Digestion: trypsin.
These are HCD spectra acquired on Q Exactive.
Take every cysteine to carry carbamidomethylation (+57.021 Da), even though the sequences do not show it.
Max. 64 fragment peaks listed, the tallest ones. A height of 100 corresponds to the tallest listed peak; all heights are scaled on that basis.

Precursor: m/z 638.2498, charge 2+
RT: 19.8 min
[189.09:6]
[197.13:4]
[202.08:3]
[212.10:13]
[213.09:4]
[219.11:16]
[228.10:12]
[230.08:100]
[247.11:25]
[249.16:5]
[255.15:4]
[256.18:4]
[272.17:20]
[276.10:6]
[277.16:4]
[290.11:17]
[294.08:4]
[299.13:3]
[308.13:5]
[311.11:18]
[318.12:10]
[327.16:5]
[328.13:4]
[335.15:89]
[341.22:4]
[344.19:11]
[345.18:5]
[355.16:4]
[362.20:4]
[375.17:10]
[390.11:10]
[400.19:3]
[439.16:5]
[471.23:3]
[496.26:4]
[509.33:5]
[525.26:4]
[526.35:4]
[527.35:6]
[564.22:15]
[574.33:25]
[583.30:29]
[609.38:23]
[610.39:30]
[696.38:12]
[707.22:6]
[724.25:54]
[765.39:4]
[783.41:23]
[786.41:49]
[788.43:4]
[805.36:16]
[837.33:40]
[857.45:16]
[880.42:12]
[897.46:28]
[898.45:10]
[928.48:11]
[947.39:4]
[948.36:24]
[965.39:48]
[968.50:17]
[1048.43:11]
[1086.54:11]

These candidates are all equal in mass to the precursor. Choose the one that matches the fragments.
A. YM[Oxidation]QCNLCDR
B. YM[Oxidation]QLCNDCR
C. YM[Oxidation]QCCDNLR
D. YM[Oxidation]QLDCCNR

B.

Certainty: very high
Assignments: 247.11 -> b2-CH4SO; 311.11 -> b2; 318.12 -> y2-NH3; 335.15 -> y2; 375.17 -> b3-CH4SO; 439.16 -> b3; 564.22 -> y4; 707.22 -> y5-NH3; 724.25 -> y5; 837.33 -> y6; 948.36 -> y7-NH3; 965.39 -> y7; 1048.43 -> y8-CH4SO
Likely interfering peptide: GSYANSLSSHPR [z=2] - 272.17 -> y2; 308.13 -> b3; 496.26 -> y4; 583.30 -> y5; 696.38 -> y6; 783.41 -> y7